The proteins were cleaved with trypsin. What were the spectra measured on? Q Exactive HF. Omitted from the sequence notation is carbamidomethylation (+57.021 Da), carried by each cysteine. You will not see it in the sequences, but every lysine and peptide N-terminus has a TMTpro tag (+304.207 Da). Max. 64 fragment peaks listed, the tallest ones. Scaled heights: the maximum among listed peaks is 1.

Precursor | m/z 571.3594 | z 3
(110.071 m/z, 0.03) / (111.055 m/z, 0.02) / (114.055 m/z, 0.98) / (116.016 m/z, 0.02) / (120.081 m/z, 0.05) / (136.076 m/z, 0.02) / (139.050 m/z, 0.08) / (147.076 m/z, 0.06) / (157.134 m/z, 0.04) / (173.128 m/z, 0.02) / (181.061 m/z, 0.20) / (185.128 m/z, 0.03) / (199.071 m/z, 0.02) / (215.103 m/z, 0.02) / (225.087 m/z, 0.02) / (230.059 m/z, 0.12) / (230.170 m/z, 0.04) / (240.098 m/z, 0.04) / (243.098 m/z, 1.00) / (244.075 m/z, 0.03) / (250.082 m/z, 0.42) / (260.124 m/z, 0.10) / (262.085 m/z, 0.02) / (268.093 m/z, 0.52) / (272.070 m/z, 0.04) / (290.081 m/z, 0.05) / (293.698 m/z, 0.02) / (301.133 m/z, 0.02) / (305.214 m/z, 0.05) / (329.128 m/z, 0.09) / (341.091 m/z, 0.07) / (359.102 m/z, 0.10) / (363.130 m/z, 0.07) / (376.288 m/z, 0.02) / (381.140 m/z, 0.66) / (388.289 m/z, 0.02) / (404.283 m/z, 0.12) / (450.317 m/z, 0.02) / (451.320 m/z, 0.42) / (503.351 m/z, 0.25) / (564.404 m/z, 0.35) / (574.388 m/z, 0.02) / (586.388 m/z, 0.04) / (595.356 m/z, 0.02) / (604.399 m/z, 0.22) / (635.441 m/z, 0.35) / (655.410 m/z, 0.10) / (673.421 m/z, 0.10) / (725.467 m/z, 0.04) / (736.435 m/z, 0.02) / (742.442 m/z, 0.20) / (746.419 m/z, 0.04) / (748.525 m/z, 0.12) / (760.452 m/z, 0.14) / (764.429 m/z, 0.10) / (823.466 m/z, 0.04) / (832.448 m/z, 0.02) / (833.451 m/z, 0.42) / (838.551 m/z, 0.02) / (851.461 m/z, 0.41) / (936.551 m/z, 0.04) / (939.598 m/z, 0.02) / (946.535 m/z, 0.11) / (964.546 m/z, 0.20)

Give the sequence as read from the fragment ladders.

In neutral form, the 3+ precursor at m/z 571.3594 has a mass of 1711.056 Da.

For the y series, read from the C-terminus and start from water plus a proton (19.018):
y1 451.320: +432.302 = K(+304.21)
y2 564.404: +113.084 = L/I
y3 635.441: +71.037 = A
y4 748.525: +113.084 = L/I
MH+ exceeds the last y ion by 963.54, corresponding to a gap of unknown composition

b series, reading in from the N-terminus, initial value a proton (1.007):
b1 404.283: +403.276 = V with the terminal +304.21
b2 503.351: +99.068 = V
b3 604.399: +101.048 = T
b4 764.429: +160.030 = C(+57.02)
b5 851.461: +87.032 = S
b6 964.546: +113.085 = L/I

The matching peptide is VVTCSLLALK; 1711.056 Da is its calculated mass. Telling L from I takes more than these masses.

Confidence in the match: 99%
Peak identities: 305.214: tag ion, 376.288: a1, 404.283: b1, 451.320: y1, 503.351: b2, 564.404: y2, 586.388: b3-H2O, 604.399: b3, 635.441: y3, 736.435: a4, 746.419: b4-H2O, 748.525: y4, 764.429: b4, 823.466: a5, 833.451: b5-H2O, 851.461: b5, 936.551: a6, 946.535: b6-H2O, 964.546: b6